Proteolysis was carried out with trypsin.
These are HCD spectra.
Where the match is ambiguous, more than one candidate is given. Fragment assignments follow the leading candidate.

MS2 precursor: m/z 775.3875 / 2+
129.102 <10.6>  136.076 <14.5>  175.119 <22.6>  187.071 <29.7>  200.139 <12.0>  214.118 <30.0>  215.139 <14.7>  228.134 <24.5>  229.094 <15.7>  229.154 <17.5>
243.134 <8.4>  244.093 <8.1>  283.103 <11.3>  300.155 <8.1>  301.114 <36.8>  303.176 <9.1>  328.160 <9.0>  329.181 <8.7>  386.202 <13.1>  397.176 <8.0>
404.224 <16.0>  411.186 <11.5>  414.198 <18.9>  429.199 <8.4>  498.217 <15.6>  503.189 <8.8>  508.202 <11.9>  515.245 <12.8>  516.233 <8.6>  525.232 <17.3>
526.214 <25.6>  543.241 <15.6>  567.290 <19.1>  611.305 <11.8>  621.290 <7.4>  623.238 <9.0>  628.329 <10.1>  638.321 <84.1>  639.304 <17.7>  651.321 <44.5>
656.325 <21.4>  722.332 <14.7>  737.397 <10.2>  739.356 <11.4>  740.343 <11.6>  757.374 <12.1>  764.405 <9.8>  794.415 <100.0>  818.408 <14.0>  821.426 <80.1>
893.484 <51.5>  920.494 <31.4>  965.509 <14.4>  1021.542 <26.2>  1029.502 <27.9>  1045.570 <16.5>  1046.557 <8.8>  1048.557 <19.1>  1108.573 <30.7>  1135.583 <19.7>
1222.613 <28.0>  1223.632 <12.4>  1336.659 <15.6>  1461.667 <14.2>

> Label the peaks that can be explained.
y(1)+: 175.119
y(2)+: 303.176
y(3)+: 404.224
y(4)+: 567.290
y(5)+: 638.321
y(6)+: 737.397
y(7)+: 794.415
y(8)+: 893.484
y(9)+: 1021.542
y(10)+: 1108.573
y(11)+: 1222.613
y(12)+: 1336.659
b(2)+: 214.118
b(3)+: 328.160
y(5)-NH3+: 621.290
int(GVA): 228.134
imm Y: 136.076

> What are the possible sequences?
VNNNSQVGVAYTQR (confident)

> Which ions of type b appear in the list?
b2 and b3.